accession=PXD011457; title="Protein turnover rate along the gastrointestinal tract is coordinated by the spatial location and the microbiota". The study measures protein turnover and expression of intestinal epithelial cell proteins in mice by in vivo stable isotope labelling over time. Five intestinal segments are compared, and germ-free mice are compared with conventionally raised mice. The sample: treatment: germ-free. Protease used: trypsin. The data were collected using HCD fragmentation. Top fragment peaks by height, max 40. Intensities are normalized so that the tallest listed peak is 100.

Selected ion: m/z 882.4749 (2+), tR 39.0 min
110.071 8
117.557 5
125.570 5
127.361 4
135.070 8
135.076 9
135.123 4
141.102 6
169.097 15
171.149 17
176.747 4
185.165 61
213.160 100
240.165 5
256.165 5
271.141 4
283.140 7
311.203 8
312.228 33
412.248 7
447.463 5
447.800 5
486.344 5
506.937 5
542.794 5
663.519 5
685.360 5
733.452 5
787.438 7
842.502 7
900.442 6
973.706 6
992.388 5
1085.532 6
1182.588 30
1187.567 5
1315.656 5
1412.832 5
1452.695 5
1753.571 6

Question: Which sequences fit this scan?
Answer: VIVVGNPANTNC[+57.0215]LTASK[+6.0201]
Confidence: very high

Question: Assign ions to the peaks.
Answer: 240.165 (y2); 311.203 (y3); 412.248 (y4); 685.360 (y6); 900.442 (y8); 1085.532 (y10); 1182.588 (y11); 1452.695 (y14); 213.160 (b2); 312.228 (b3); 135.123 (y1-H2O); 185.165 (a2); 141.102 (PA-CO internal); 169.097 (PA internal); 256.165 (VVG internal); 271.141 (VGN internal); 283.140 (NPA internal)

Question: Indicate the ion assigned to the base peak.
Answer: m/z 213.160 is b2: the first 2 residues (VI), charge 1+.

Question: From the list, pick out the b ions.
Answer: b2 and b3.

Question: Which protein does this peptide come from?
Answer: Malate dehydrogenase, cytoplasmic (Mdh1, P14152), residues 126 to 142.

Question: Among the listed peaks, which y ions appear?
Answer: y2, y3, y4, y6, y8, y10, y11 and y14.